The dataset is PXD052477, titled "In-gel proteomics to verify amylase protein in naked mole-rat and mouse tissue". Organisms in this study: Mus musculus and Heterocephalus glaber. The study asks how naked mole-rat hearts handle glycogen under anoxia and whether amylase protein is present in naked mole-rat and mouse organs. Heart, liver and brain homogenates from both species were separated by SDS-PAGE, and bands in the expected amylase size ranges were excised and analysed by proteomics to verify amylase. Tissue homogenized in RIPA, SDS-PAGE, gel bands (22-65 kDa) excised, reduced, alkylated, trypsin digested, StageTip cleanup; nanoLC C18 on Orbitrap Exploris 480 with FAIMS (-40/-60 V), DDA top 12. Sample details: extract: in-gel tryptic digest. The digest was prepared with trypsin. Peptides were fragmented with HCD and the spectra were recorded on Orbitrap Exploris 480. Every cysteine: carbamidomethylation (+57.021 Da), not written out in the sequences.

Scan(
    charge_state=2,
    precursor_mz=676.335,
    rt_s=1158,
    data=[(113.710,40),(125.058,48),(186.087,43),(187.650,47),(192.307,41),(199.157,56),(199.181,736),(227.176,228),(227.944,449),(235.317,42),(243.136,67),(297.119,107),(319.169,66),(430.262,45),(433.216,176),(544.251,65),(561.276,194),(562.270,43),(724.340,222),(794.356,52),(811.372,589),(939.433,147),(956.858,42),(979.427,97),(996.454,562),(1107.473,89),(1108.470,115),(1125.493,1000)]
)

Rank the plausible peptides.
LIEGQSYQNSGR [secure, 99%]

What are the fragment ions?
1125.493 (y10), 199.181 (a2), 811.372 (y7), 996.454 (y9), 227.176 (b2), 724.340 (y6), 561.276 (y5), 433.216 (y4), 939.433 (y8), 1108.470 (y10-NH3), 979.427 (y9-NH3), 1107.473 (y10-H2O), 243.136 (int IE), 319.169 (y3), 544.251 (y5-NH3), 186.087 (int GQ)

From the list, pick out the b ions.
b2.

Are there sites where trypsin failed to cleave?
None were missed.

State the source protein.
ADP-ribosylation factor GTPase-activating protein 1 (GW7_09736, G5C8D6, Heterocephalus glaber), residues 313 to 324 (not unique: other genes encoding it, 1).